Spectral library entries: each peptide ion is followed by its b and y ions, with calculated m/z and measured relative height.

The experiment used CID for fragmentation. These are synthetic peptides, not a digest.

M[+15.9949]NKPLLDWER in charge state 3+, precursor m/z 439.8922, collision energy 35
175.119|50 = y1
195.594|1 = b3(2+)
244.120|6 = b4(2+)
245.624|96 = y3(2+)
262.086|46 = b2
300.662|67 = b5(2+)
303.138|268 = y4(2+)
304.162|203 = y2
357.204|471 = b6(2+)
359.680|144 = y5(2+)
390.181|16 = b3
414.718|501 = b7(2+)
464.748|88 = y7(2+)
487.233|12 = b4
490.241|518 = y3
507.758|31 = b8(2+)
528.795|127 = y8(2+)
572.279|34 = b9(2+)
585.817|172 = y9(2+)
600.317|256 = b5
605.268|999 = y4
713.401|99 = b6
718.352|136 = y5
828.428|39 = b7
831.436|5 = y6
928.489|17 = y7
1014.508|1 = b8

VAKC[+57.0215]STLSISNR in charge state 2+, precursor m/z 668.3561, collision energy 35
289.162|34 = y2
299.208|34 = b3
324.163|9 = b6(2+)
345.201|4 = y6(2+)
376.194|182 = y3
424.221|10 = b8(2+)
439.241|7 = y8(2+)
459.238|221 = b4
489.278|130 = y4
519.256|28 = y9(2+)
524.279|16 = b10(2+)
546.270|57 = b5
576.310|330 = y5
581.300|16 = b11(2+)
583.303|999 = y10(2+)
618.822|288 = y11(2+)
647.318|56 = b6
689.394|170 = y6
760.402|132 = b7
790.442|179 = y7
847.434|65 = b8
877.474|494 = y8
960.518|80 = b9
1037.504|732 = y9
1047.550|20 = b10
1161.593|22 = b11
1165.599|51 = y10
1236.636|6 = y11

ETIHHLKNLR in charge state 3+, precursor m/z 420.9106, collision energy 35
175.119|206 = y1
231.098|70 = b2
241.124|7 = b4(2+)
265.674|152 = y4(2+)
288.203|54 = y2
322.216|523 = y5(2+)
344.182|275 = b3
366.195|44 = b6(2+)
390.746|999 = y6(2+)
402.246|458 = y3
430.243|37 = b7(2+)
459.275|942 = y7(2+)
481.241|45 = b4
487.264|32 = b8(2+)
515.817|717 = y8(2+)
530.341|360 = y4
543.806|95 = b9(2+)
566.341|122 = y9(2+)
618.299|29 = b5
643.425|106 = y5
731.383|18 = b6
780.484|13 = y6

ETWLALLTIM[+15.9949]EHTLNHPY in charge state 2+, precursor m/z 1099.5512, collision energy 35
416.193|54 = y3
417.177|35 = b3
530.236|130 = y4
530.261|130 = b4
579.256|5 = y9(2+)
601.298|140 = b5
635.798|12 = y10(2+)
643.320|121 = y5
686.322|67 = y11(2+)
714.382|234 = b6
742.864|40 = y12(2+)
744.367|320 = y6
778.395|13 = b13(2+)
799.406|161 = y13(2+)
827.466|184 = b7
834.924|93 = y14(2+)
834.937|93 = b14(2+)
881.426|322 = y7
891.466|111 = y15(2+)
891.958|111 = b15(2+)
928.514|417 = b8
960.488|516 = b16(2+)
1010.469|326 = y8
1035.030|54 = y17(2+)
1041.598|66 = b9
1157.504|616 = y9
1188.633|71 = b10
1270.589|400 = y10
1317.676|39 = b11
1371.636|999 = y11
1454.735|242 = b12
1484.720|503 = y12
1555.782|133 = b13
1597.804|235 = y13
1668.841|282 = y14
1668.867|282 = b14
1781.925|13 = y15
1782.909|196 = b15
1919.968|129 = b16
1968.005|1 = y16

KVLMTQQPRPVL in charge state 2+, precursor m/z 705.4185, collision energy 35
228.171|37 = b2
231.170|5 = y2
328.223|56 = y3
341.255|64 = b3
351.204|4 = b6(2+)
355.221|4 = y6(2+)
415.234|12 = b7(2+)
419.251|12 = y7(2+)
469.775|15 = y8(2+)
472.295|102 = b4
484.324|89 = y4
535.295|29 = y9(2+)
541.811|111 = b9(2+)
573.343|93 = b5
581.377|999 = y5
590.337|46 = b10(2+)
591.837|45 = y10(2+)
639.871|464 = b11(2+)
641.371|94 = y11(2+)
709.436|54 = y6
829.460|356 = b7
837.494|341 = y7
926.513|30 = b8
938.542|677 = y8
1069.582|498 = y9
1082.614|153 = b9
1179.667|1 = b10
1182.666|753 = y10
1278.735|2 = b11
1281.735|242 = y11

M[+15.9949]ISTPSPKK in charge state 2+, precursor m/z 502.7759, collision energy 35
147.113|12 = y1
230.150|1 = y4(2+)
261.127|276 = b2
275.208|8 = y2
278.676|14 = y5(2+)
329.200|1 = y6(2+)
348.159|82 = b3
372.261|107 = y3
372.716|107 = y7(2+)
429.258|7 = y8(2+)
429.723|7 = b8(2+)
449.206|52 = b4
459.293|18 = y4
546.259|3 = b5
556.345|333 = y5
633.291|35 = b6
657.393|187 = y6
730.344|3 = b7
744.425|999 = y7
857.509|38 = y8
858.439|91 = b8